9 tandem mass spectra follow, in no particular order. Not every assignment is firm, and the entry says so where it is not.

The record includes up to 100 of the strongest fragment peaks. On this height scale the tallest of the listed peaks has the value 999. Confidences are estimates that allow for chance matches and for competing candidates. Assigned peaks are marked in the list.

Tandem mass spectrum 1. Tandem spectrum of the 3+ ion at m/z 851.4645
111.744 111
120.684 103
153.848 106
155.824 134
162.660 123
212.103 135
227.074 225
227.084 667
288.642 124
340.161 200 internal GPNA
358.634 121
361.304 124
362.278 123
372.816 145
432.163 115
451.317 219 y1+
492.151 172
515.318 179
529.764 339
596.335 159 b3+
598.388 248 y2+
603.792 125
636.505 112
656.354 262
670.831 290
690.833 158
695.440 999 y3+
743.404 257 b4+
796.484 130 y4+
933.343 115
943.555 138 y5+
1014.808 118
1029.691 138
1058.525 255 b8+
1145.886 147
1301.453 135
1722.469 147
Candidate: (tmtpro)-GFSFSGNGPNAGIVFTPFK(tmtpro)
ID confidence: very likely
Chemical formula: C108[13C]14H180N24[15N]4O31
Share of listed intensity explained: 35%
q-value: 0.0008
Observed mass: 2551.372 Da

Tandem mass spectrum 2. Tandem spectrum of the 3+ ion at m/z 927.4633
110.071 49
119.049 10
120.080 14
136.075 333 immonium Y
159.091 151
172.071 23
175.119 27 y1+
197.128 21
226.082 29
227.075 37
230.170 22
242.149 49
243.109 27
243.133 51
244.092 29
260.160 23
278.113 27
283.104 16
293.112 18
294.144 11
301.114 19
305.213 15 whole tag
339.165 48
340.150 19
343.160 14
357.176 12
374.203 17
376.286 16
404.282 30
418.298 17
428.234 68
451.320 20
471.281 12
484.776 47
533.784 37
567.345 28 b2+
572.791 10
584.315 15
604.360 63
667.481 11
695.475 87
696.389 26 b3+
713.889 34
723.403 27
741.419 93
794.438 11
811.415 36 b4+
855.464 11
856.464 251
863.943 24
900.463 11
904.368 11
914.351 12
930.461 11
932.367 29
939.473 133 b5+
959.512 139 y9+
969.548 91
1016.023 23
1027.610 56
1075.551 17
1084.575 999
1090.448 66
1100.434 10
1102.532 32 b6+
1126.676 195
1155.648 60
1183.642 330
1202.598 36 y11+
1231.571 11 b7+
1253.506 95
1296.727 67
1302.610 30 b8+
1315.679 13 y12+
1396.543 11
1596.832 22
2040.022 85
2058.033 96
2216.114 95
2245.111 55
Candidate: (tmtpro)-YVEDQYEAYLQDPTSVSEALR
ID confidence: very likely
Chemical formula: C117[13C]7H187N27[15N]2O43
Share of listed intensity explained: 17%
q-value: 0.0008
Observed mass: 2779.368 Da

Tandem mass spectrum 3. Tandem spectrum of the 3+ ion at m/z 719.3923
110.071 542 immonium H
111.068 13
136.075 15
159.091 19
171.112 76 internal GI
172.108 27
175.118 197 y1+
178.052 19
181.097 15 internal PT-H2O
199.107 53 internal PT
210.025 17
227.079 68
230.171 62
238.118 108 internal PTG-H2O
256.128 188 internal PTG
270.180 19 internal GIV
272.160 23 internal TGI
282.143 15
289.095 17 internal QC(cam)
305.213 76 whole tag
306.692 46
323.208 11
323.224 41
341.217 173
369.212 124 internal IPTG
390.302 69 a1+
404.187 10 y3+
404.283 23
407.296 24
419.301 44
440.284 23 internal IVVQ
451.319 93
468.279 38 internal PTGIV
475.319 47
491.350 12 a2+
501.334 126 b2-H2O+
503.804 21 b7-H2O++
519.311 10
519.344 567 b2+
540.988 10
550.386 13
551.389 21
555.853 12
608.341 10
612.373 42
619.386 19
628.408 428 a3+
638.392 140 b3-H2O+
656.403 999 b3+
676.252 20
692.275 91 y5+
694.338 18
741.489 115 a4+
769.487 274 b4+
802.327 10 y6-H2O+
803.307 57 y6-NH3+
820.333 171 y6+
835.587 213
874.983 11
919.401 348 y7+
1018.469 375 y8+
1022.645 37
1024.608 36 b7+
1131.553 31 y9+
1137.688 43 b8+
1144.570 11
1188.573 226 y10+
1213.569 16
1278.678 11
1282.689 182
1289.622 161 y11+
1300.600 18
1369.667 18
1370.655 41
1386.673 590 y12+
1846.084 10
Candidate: (tmtpro)-ITHIPTGIVVQC(cam)QNDR as its M+1 isotope
ID confidence: near certain
Chemical formula: C86[13C]7H156N26[15N]2O28S
Share of listed intensity explained: 81%
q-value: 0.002
Observed mass: 2155.155 Da (M+1 peak)

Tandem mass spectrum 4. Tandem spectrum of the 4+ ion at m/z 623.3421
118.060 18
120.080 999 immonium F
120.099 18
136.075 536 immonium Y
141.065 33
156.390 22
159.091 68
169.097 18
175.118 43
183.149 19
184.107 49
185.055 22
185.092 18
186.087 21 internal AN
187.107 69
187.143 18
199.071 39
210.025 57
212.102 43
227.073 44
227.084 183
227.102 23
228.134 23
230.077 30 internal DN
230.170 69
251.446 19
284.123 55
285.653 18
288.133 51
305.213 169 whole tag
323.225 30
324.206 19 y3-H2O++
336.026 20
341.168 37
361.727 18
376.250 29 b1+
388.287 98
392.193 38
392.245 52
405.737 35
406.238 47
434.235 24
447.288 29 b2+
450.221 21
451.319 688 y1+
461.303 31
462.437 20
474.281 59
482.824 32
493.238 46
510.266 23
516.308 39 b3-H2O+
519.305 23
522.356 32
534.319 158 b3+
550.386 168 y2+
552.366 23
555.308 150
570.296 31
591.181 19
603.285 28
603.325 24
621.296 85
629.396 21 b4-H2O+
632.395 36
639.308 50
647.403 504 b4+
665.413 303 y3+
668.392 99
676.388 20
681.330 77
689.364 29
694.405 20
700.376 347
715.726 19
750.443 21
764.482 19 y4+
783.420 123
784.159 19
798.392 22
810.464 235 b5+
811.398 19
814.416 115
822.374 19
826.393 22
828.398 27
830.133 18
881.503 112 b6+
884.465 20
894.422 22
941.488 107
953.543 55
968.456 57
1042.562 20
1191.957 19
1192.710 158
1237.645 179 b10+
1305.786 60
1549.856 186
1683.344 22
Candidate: (tmtpro)-AASLYAANNGFLDNVDVK(tmtpro)
ID confidence: near certain
Chemical formula: C99[13C]14H178N24[15N]4O34
Share of listed intensity explained: 52%
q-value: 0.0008
Observed mass: 2489.339 Da

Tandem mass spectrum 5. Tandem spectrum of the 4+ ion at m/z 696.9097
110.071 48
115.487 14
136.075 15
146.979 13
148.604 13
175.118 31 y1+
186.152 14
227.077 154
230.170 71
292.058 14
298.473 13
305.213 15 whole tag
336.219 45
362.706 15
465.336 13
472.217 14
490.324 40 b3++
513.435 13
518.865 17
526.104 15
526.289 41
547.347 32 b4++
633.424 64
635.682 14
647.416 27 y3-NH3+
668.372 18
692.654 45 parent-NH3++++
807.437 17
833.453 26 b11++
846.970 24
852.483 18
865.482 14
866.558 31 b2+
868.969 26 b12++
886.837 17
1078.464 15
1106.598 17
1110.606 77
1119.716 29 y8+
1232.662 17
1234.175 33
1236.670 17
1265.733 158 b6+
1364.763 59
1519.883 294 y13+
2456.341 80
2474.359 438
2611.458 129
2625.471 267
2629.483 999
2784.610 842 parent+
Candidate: (tmtpro)-K(tmtpro)ELNGN(deam)GGNTAAATLVGK(tmtpro)R
ID confidence: very likely
Chemical formula: C101[13C]21H209N29[15N]6O37
Share of listed intensity explained: 36%
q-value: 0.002
Observed mass: 2783.610 Da

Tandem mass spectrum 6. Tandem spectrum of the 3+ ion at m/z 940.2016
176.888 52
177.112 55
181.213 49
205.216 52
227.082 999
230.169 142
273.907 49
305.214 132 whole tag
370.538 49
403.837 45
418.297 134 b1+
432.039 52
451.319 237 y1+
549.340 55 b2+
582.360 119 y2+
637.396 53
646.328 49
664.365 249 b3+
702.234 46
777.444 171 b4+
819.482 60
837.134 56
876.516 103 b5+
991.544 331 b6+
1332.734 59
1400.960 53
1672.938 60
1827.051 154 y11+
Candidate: (tmtpro)-LMDIVDPTDK(tmtpro)TVDALMK(tmtpro) as its M+1 isotope
ID confidence: near certain
Chemical formula: C106[13C]21H216N22[15N]6O37S2
Share of listed intensity explained: 46%
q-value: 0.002
Observed mass: 2817.583 Da (M+1 peak)

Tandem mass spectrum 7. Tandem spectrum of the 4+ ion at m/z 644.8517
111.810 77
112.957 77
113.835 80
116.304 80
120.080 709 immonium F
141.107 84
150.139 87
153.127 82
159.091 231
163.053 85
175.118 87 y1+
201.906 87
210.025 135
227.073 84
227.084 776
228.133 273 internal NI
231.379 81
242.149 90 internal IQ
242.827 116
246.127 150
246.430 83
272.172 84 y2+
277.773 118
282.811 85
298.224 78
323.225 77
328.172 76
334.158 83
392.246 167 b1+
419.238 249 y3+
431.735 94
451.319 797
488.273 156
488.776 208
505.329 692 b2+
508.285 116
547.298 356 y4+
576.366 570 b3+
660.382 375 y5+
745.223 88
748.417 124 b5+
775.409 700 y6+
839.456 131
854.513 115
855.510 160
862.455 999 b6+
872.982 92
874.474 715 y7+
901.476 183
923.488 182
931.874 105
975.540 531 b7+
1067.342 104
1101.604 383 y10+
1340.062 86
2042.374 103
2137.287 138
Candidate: (tmtpro)-SIAN(deam)GNIVQC(cam)IGAVVDIQFPR
ID confidence: very likely
Chemical formula: C107[13C]7H187N29[15N]2O34S
Share of listed intensity explained: 55%
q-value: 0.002
Observed mass: 2575.378 Da

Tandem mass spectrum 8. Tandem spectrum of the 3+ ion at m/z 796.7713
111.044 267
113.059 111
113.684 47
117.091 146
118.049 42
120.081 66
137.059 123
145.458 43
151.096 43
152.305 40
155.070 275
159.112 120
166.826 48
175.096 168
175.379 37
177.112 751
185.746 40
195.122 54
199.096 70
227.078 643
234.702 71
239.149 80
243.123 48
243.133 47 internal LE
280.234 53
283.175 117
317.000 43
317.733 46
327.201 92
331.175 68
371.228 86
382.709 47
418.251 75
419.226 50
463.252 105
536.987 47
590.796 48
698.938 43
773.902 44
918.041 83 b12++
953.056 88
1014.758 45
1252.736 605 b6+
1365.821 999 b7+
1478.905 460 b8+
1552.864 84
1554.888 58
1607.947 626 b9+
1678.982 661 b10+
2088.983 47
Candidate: (tmtpro)-AITK(tmtpro)DDILEAVGAM(ox)SVM
ID confidence: toss-up
Other candidates: (tmtpro)-AITK(tmtpro)DDILEAVGAMSVM(ox) (long shot)
The fragments leave the site open.
Observed mass: 2387.292 Da

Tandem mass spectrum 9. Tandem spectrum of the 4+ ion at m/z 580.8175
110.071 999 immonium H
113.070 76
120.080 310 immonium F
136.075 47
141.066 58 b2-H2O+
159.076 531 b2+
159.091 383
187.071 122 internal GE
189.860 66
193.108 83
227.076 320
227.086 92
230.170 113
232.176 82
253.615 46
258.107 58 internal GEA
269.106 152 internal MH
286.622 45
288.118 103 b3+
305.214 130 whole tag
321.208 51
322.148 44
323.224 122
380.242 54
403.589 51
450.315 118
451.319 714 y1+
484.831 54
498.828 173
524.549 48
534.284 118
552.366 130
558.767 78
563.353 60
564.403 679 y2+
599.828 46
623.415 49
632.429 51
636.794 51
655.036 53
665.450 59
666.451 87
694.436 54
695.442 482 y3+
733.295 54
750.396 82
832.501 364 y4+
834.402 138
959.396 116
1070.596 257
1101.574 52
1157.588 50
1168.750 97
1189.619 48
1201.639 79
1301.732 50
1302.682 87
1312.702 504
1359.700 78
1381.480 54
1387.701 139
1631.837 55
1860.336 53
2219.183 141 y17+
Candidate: TGEAFERPVTLGVMHMLK(tmtpro)
ID confidence: very likely
Chemical formula: C97[13C]7H171N25[15N]2O28S2
Share of listed intensity explained: 50%
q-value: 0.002
Observed mass: 2319.241 Da

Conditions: Enzyme used for proteolysis: trypsin. MS instrument: Orbitrap Exploris 480. The peak lists were processed by MaxQuant, which moves fragments of known charge to their 1+ m/z.